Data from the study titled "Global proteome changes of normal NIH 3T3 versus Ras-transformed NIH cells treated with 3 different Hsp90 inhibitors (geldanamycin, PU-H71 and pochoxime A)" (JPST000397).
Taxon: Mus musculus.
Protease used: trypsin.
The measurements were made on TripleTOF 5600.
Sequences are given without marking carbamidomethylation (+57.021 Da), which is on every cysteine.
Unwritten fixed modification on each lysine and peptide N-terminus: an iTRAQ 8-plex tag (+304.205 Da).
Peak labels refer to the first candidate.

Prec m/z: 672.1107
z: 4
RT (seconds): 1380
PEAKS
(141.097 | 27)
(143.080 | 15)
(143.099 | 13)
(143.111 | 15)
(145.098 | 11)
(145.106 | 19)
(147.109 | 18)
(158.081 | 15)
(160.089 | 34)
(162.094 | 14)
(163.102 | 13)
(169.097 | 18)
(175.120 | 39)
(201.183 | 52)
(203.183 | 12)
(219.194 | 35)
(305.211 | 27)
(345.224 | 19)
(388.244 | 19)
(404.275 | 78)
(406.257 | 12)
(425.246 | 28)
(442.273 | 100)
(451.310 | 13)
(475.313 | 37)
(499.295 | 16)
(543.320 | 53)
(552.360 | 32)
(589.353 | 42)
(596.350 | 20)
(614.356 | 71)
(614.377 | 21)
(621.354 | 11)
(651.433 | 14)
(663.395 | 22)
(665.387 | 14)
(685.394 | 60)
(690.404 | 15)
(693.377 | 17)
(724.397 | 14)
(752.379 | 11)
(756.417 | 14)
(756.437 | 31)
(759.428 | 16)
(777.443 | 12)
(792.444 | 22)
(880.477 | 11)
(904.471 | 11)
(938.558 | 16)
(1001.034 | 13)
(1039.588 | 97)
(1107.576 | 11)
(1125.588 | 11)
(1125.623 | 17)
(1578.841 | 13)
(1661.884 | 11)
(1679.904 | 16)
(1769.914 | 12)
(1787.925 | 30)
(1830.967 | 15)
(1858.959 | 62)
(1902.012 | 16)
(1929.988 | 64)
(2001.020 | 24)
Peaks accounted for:
ion	m/z
y4	442.273
b1	404.275
y6	614.356
b17	1929.988
b16	1858.959
y7	685.394
y5	543.320
b3	589.353
y1	175.120
b2	475.313
y8	756.437
b15	1787.925
y4-NH3	425.246
whole tag	305.211
b18	2001.020
y6-H2O	596.350
y3	345.224
internal-PA	169.097
a17	1902.012
b5-H2O	759.428
y18	1679.904
b4	690.404
internal-AA	143.080
a16	1830.967
y16²⁺	724.397
y17	1578.841
b18²⁺	1001.034
b5	777.443
b15-H2O	1769.914
b8	1107.576
y10-H2O	880.477
y18-H2O	1661.884
y19²⁺	904.471
Assignment: VANTSTQTMGPRPAAAAAAATPAVR
How sure: secure, 99%
Modified residues: only the fixed ones
Error: -7.4 ppm
Bond coverage: 18 of 24
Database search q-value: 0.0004
Protein: Polyadenylate-binding protein 1 (Pabpc1, P29341)
Location: 482-506
Species: Mus musculus
Precursor neutral mass: 2684.414 Da